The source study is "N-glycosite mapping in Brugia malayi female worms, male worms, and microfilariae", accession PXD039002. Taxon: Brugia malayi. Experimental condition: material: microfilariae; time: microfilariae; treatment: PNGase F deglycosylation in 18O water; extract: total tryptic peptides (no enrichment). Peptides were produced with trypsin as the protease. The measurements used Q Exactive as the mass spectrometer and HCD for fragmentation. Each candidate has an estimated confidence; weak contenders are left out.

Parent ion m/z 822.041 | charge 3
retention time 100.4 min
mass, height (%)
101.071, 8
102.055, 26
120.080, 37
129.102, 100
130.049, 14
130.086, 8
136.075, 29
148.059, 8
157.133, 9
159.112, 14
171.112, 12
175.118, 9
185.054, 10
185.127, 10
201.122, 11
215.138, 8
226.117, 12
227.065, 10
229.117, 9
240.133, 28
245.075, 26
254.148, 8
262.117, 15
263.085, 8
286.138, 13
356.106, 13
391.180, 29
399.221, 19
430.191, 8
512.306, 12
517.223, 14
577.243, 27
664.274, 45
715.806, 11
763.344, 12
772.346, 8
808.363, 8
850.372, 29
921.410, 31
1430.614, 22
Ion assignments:
148.059 → y1
263.085 → y2
391.180 → y3
577.243 → y5
664.274 → y6
763.344 → y7
850.372 → y8
921.410 → y9
171.112 → b2
399.221 → b4
512.306 → b5
1430.614 → b13
130.049 → y1-H2O
245.075 → y2-H2O
157.133 → internal AI-CO
185.127 → internal AI
201.122 → internal LD-CO
215.138 → internal IT
229.117 → internal LD
286.138 → internal GLD
430.191 → internal GEKD
102.055 → imm. E
Putative peptide: LGLDITEDEEDEAIASVSGEKDE 98%
Intensity explained: 53%
Cleavages seen: 12 of 22
Taxon: Brugia malayi
Observed mass: 2463.101 Da
Specificity: one end was not made by the enzyme
Residues the ladder does not order: L1-G2, L3-D4, T6-A13, G19-E20